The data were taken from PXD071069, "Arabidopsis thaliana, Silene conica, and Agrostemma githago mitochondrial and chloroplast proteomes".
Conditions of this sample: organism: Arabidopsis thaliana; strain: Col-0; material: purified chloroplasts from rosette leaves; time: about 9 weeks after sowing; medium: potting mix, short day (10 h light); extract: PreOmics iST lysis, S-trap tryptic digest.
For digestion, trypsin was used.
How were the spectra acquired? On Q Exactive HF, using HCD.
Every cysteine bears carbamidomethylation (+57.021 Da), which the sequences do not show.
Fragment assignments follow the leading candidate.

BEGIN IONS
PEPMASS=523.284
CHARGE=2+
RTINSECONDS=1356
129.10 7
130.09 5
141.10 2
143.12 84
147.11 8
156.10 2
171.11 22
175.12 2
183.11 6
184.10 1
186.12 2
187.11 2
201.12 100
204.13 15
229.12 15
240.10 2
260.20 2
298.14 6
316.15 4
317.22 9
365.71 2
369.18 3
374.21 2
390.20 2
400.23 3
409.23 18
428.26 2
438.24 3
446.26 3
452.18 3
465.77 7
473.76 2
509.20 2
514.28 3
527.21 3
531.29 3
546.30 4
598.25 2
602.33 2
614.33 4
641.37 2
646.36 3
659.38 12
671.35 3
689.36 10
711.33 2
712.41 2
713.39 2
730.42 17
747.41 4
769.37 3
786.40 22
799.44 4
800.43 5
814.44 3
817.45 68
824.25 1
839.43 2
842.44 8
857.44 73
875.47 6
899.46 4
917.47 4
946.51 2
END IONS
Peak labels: 147.11 (y1) | 204.13 (y2) | 390.20 (y4) | 546.30 (y5) | 659.38 (y6) | 730.42 (y7) | 365.71 (y7 2+) | 817.45 (y8) | 409.23 (y8 2+) | 465.77 (y9 2+) | 229.12 (b2) | 316.15 (b3) | 713.39 (b7) | 842.44 (b8) | 899.46 (b9) | 129.10 (y1-H2O) | 130.09 (y1-NH3) | 186.12 (y2-H2O) | 187.11 (y2-NH3) | 641.37 (y6-H2O) | 712.41 (y7-H2O) | 799.44 (y8-H2O) | 800.43 (y8-NH3) | 400.23 (y8-H2O 2+) | 298.14 (b3-H2O) | 369.18 (b4-H2O) | 201.12 (a2) | 814.44 (a8) | 514.28 (parent-H2O 2+) | 428.26 (internal-SAIR)
Match: DLSAIRGEGK [very high]
Elemental formula: C43H76N14O16
Calculated mass: 1044.5564 Da
Matched intensity: 53%
Bonds covered: 9 of 9
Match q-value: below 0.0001
Neutral mass: 1044.553 Da